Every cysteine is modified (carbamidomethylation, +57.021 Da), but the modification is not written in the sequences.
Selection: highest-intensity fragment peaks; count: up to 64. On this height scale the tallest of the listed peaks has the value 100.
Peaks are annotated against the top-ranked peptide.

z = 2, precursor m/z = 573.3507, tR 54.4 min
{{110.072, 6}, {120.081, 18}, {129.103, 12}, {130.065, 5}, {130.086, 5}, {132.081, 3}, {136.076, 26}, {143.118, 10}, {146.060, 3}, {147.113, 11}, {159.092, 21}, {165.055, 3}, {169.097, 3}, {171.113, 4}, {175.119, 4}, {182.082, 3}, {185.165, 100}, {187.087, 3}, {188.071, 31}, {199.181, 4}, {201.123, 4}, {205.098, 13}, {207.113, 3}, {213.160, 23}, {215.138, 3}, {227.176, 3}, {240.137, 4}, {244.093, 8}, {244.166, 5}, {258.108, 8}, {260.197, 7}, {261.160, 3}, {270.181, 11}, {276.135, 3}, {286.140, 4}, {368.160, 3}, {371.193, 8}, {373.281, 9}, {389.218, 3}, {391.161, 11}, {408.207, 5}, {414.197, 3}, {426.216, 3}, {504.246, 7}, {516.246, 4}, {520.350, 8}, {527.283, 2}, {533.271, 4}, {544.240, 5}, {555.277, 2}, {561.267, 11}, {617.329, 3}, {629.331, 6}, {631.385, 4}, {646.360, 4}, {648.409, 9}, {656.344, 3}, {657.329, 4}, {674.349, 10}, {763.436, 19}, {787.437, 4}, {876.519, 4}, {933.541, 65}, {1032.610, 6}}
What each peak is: immonium F at 120.081; y(1)-H2O+ at 129.103; y(1)-NH3+ at 130.086; internal GI-CO at 143.118; y(1)+ at 147.113; internal GI at 171.113; a(2)+ at 185.165; internal LL-CO at 199.181; b(2)+ at 213.160; internal LL at 227.176; internal DQ at 244.093; y(2)+ at 260.197; internal FL at 261.160; b(3)+ at 270.181; internal QF at 276.135; internal GID at 286.140; y(3)+ at 373.281; internal QFL at 389.218; internal DQF at 391.161; internal GIDQ at 414.197; internal IDQF at 504.246; y(4)+ at 520.350; y(5)-NH3+ at 631.385; y(5)+ at 648.409; y(6)+ at 763.436; y(7)+ at 876.519; y(8)+ at 933.541; y(9)+ at 1032.610
Plausible peptides:
1. LVGIDQFLLK (almost certain)
Precursor mass error: +1.1 ppm
Matched intensity: 62%
Bonds covered: 9 of 9
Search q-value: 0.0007
Measured neutral mass: 1144.687 Da
Peptide ends: one end was not made by the enzyme
Residues the ladder does not order: none

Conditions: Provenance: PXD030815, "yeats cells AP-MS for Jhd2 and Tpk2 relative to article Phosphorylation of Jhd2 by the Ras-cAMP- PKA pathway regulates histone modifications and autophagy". The origin of the sample is Saccharomyces cerevisiae. The proteins underwent trypsin digestion. Fragment spectra were generated by HCD and measured on Q Exactive HF.